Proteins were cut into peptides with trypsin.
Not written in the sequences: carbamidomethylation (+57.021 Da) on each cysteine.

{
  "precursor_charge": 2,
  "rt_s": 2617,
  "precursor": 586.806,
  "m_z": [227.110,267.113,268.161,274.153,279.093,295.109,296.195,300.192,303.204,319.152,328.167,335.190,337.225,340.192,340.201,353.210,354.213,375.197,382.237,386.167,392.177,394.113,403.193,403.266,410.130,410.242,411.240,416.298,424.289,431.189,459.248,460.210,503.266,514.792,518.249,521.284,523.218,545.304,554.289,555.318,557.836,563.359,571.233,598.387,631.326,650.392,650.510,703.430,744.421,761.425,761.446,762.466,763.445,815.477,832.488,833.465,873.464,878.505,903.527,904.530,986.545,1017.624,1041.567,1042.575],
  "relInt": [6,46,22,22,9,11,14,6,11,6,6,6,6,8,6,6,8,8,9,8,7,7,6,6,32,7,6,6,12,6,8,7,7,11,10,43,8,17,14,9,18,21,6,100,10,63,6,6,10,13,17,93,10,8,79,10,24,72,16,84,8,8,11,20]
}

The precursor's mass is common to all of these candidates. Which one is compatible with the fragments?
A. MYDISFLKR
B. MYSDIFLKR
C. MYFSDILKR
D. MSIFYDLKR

A
b and y ions matched to peaks: 9 for A, 6 for B, 5 for C and 3 for D.

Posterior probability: 99%
Marked peaks: y3 = 416.298, y4 = 563.359, y5 = 650.392, y6++ = 382.237, y7 = 878.505, y8 = 1041.567, y8++ = 521.284, b2 = 295.109, b3 = 410.130, b4 = 523.218, a2 = 267.113, internal YDI = 392.177
Probably co-isolated: GPLAAYPVVGVK, charge 2, m/z 585.84; its peaks: b3 = 268.161, y6 = 598.387, y7 = 761.446, y8 = 832.488, y9 = 903.527